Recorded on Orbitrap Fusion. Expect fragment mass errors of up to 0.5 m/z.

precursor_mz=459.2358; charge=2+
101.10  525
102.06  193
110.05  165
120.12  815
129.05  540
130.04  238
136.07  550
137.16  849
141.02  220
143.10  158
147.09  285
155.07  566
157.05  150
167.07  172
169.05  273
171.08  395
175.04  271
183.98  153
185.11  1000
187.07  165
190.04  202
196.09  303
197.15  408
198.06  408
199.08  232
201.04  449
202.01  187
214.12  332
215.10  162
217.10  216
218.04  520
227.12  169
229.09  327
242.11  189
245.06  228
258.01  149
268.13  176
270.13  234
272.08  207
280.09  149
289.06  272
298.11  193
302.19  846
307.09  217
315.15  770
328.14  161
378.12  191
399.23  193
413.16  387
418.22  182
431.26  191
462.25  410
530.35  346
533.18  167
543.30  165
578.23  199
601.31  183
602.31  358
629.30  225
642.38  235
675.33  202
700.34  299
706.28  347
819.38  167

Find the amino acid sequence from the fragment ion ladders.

The 2+ precursor ion, m/z 459.2358, has neutral mass 916.457 Da.

The y ladder begins at 19.018 (water plus a proton) and is read from the C-terminus:
y ion 155.07: +136.05 = a gap (residues unknown)
y ion 302.19: +147.12 = F
y ion 431.26: +129.07 = E
y ion 530.35: +99.09 = V
y ion 629.30: +98.95 = V
y ion 700.34: +71.04 = A
MH+ - last y ion: 217.12 = a gap (could be C(+57.02) + G, in either order)

Start at 1.007 (a proton) and follow the b series from the N-terminus:
b2 218.04: +217.03 = a gap (could be C(+57.02) + G, in either order)
b3 289.06: +71.02 = A

Sequence with mass gaps: [gap 217.03]AVVEF[gap 136.05].

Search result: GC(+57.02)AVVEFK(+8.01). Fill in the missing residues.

The gap of 217.03 is GC(+57.02), calculated 217.052.
The gap of 136.05 is K(+8.01), calculated 136.109.
Whole peptide: calculated 916.457 Da, measured 916.457.

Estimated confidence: 0.99
Marked peaks: 120.12 is imm(F), 137.16 is y1-H2O, 155.07 is y1, 190.04 is a2, 218.04 is b2, 289.06 is b3, 302.19 is y2, 315.15 is y5^2, 431.26 is y3, 530.35 is y4, 629.30 is y5, 700.34 is y6